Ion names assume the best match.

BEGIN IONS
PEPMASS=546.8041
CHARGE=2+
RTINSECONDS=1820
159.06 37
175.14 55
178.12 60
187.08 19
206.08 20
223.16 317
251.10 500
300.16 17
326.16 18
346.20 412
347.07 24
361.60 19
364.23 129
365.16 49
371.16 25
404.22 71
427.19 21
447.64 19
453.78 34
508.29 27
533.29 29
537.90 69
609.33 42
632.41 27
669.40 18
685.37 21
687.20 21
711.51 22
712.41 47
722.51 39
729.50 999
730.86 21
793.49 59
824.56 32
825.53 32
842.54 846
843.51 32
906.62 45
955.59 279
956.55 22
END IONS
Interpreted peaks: 453.78: y8++, 508.29: y4, 537.90: parent-H2O++, 609.33: y5, 793.49: y7, 906.62: y8
Top candidate: SVLALTHEGR(+10.01)
Assignment confidence: 0.80
Neutral mass: 1091.594 Da

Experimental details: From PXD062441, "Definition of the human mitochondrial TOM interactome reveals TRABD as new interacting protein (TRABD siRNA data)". In terms of species, the sample is from Homo sapiens. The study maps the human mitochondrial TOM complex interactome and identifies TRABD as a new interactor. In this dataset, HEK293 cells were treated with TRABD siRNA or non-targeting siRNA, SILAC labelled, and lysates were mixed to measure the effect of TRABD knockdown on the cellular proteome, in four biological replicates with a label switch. Enzyme used for proteolysis: trypsin. Mass spectrometer: Orbitrap Ascend. Fragmentation method: HCD. MS2 resolution: low (0.5 m/z tolerance).